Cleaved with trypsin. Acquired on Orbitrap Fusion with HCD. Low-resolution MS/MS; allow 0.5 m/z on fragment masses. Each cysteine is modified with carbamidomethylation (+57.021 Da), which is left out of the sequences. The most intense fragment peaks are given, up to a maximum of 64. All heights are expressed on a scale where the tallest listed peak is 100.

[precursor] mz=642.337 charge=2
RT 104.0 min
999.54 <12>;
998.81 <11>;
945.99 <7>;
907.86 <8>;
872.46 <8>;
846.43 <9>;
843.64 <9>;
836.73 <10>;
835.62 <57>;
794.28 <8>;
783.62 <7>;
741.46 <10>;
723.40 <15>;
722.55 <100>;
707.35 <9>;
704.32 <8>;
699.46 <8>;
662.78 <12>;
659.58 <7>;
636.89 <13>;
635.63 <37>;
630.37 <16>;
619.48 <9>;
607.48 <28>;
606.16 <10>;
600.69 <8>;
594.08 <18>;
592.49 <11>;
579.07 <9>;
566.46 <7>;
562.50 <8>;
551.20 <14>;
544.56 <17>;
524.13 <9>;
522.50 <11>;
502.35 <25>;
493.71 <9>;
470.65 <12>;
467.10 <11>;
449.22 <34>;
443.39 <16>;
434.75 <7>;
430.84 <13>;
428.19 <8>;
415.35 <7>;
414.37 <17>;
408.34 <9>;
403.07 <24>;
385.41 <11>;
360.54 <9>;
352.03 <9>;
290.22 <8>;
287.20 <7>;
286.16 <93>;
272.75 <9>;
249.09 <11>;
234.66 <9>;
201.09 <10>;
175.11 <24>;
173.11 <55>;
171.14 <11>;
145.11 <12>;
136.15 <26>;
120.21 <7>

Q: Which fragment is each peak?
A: y1 = 175.11, y2 = 290.22, y3 = 403.07, y4 = 502.35, y6 = 722.55, y7 = 835.62, b1 = 173.11, b2 = 286.16, b3 = 449.22, b4 = 562.50, b5 = 619.48, a1 = 145.11, immonium Y = 136.15, y6 13C = 723.40, y7 13C = 836.73

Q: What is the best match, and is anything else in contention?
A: (carb)-ELYLGYVLDR (90%)